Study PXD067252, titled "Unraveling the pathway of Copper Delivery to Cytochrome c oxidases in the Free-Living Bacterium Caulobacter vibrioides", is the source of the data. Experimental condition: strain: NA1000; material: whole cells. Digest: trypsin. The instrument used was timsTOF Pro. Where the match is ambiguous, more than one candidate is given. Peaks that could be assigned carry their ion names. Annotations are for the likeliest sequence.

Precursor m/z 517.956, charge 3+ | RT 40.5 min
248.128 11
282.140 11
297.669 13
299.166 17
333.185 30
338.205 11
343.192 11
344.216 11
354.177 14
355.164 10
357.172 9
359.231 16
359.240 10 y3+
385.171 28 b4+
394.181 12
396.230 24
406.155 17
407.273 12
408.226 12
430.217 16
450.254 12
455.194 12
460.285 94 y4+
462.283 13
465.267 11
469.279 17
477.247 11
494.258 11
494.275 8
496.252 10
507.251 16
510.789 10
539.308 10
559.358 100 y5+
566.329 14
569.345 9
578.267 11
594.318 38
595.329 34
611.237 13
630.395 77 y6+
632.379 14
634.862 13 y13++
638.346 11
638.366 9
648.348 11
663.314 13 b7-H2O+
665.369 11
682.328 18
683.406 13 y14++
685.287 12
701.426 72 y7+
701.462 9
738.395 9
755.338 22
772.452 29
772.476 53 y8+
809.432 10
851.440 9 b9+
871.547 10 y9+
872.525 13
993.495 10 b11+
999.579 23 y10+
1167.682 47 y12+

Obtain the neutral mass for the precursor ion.
That works out to 1550.846 Da: (m/z − 1.00728) × 3.

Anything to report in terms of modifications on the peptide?
No modification to report.

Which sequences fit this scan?
GEPTPAQVAAAVTAIR
Probability correct: 99%

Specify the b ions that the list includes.
b4, b9 and b11.

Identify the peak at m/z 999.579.
The peak at m/z 999.579 belongs to y10+, i.e. the last 10 residues (QVAAAVTAIR), charge 1+.

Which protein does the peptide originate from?
Anthranilate phosphoribosyltransferase (trpD, B8GWP8), residues 33 to 48.